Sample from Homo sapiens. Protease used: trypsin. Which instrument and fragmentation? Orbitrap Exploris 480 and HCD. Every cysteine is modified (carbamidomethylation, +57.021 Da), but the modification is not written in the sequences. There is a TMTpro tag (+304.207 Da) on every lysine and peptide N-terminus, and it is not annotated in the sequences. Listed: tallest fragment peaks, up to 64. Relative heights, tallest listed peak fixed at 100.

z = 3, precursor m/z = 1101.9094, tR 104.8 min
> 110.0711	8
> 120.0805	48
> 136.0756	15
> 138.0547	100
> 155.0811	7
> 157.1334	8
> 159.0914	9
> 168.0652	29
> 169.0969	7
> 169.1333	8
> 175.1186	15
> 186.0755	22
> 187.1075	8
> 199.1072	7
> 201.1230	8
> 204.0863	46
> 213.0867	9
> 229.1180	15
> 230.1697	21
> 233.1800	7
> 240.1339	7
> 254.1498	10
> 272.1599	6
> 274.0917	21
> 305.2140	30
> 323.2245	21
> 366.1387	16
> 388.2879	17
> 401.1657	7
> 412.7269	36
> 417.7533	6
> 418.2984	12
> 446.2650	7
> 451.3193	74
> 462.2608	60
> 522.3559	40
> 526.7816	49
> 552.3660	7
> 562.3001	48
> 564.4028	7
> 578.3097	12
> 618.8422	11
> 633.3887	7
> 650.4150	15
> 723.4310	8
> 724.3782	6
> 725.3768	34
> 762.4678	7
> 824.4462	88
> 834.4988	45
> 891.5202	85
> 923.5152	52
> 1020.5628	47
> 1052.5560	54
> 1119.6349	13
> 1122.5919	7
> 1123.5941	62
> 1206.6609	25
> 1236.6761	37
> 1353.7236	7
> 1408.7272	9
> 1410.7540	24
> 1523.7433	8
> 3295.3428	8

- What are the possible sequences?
  SADFVVEAIGDDVGTLGFSVEGPSQAK (confident, 99%)

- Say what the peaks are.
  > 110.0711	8 unknown
> 120.0805	48 imm F
> 136.0756	15 unknown
> 138.0547	100 unknown
> 155.0811	7 int. GP
> 157.1334	8 unknown
> 159.0914	9 unknown
> 168.0652	29 unknown
> 169.0969	7 int. SV-H2O
> 169.1333	8 unknown
> 175.1186	15 unknown
> 186.0755	22 unknown
> 187.1075	8 int. SV
> 199.1072	7 unknown
> 201.1230	8 int. VE-CO
> 204.0863	46 unknown
> 213.0867	9 unknown
> 229.1180	15 int. VE
> 230.1697	21 unknown
> 233.1800	7 unknown
> 240.1339	7 unknown
> 254.1498	10 int. GTL-H2O
> 272.1599	6 int. GTL
> 274.0917	21 unknown
> 305.2140	30 tag ion
> 323.2245	21 unknown
> 366.1387	16 unknown
> 388.2879	17 unknown
> 401.1657	7 int. IGDD
> 412.7269	36 unknown
> 417.7533	6 y5++
> 418.2984	12 unknown
> 446.2650	7 y6++
> 451.3193	74 y1+
> 462.2608	60 unknown
> 522.3559	40 y2+
> 526.7816	49 unknown
> 552.3660	7 unknown
> 562.3001	48 unknown
> 564.4028	7 unknown
> 578.3097	12 b3+
> 618.8422	11 unknown
> 633.3887	7 y3-NH3+
> 650.4150	15 y3+
> 723.4310	8 unknown
> 724.3782	6 unknown
> 725.3768	34 b4+
> 762.4678	7 unknown
> 824.4462	88 b5+
> 834.4988	45 y5+
> 891.5202	85 y6+
> 923.5152	52 b6+
> 1020.5628	47 y7+
> 1052.5560	54 b7+
> 1119.6349	13 y8+
> 1122.5919	7 unknown
> 1123.5941	62 b8+
> 1206.6609	25 y9+
> 1236.6761	37 b9+
> 1353.7236	7 y10+
> 1408.7272	9 b11+
> 1410.7540	24 y11+
> 1523.7433	8 b12+
> 3295.3428	8 unknown

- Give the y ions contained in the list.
  y1, y2, y3, y5, y6, y7, y8, y9, y10 and y11.

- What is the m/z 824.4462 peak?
  The annotation at m/z 824.4462 is b5+, which stands for the first 5 residues (SADFV), charge 1+.

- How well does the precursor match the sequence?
  That is an error of -3.1 ppm, since the calculated m/z is 1101.9129.